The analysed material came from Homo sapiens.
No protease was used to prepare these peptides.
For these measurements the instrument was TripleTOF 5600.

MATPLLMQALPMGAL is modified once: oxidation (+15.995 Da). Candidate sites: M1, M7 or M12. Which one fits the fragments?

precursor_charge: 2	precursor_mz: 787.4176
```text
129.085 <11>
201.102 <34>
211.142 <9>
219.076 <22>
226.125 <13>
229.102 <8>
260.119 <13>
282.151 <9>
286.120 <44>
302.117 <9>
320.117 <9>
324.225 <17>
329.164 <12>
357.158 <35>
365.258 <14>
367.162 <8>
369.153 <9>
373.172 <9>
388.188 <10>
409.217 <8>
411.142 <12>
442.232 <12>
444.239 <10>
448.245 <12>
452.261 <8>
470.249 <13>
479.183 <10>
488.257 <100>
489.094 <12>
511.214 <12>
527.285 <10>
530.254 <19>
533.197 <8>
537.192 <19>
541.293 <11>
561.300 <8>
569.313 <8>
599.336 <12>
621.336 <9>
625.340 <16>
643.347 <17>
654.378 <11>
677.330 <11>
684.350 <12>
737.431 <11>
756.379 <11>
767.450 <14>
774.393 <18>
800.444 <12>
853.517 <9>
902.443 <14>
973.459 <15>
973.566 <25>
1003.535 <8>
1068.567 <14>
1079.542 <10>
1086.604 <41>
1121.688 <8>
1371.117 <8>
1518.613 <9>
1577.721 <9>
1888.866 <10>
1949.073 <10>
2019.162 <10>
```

b2 at 219.076, b5 at 530.254 and b6 at 643.347 will fit M1 but will not fit M7. Compatible with b2 at 219.076, y5 at 488.257 and b10 at 1086.604: M1. Not compatible: M12. M(ox)ATPLLMQALPMGAL, with M1 as the site.

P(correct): 99%
Peak labels:
m/z 488.257: y5
m/z 800.444: y8
m/z 219.076: b2
m/z 320.117: b3
m/z 530.254: b5
m/z 643.347: b6
m/z 774.393: b7
m/z 902.443: b8
m/z 973.459: b9
m/z 1086.604: b10
m/z 302.117: b3-H2O
m/z 625.340: b6-H2O
m/z 756.379: b7-H2O
m/z 1068.567: b10-H2O
m/z 286.120: int(PMG)
m/z 324.225: int(PLL)
m/z 357.158: int(PMGA)